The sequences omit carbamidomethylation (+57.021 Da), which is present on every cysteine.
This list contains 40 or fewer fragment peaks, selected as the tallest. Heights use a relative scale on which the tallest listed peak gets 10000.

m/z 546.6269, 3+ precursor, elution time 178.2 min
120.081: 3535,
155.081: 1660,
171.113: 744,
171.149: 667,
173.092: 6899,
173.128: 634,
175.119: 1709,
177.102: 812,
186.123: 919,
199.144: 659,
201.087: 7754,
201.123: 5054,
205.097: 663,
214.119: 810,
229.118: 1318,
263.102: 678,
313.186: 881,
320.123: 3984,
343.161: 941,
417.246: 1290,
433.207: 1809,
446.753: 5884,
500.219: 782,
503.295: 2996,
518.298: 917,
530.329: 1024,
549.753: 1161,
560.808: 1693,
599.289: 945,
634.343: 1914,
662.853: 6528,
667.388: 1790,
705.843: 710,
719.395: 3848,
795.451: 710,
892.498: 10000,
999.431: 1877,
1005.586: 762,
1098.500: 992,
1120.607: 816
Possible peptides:
  AELGFDLPQHILER: 99%
Calculated mass: 1636.8573 Da
Precursor mass error: +1.0 ppm
Observed mass: 1636.859 Da
Residues the ladder does not order: A1-E2, L12-E13
Assignments: 120.081 imm. F, 171.113 int LG, 173.092 a_2+, 175.119 y_1+, 177.102 int GF-CO, 201.087 b_2+, 201.123 int DL-CO, 205.097 int GF, 229.118 int DL, 263.102 int FD, 320.123 int GFD, 417.246 y_3+, 433.207 int LGFD, 446.753 y_7++, 503.295 y_8++, 530.329 y_4+, 560.808 y_9++, 634.343 y_10++, 662.853 y_11++, 667.388 y_5+, 719.395 y_12++, 795.451 y_6+, 892.498 y_7+, 1005.586 y_8+, 1120.607 y_9+

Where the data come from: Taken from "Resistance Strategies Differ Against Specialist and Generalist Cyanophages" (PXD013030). Conditions of this sample: organism: Synechococcus; treatment: cyanophage infection. Digestion was done with trypsin. The instrument in this experiment was Q Exactive; ions were fragmented by HCD.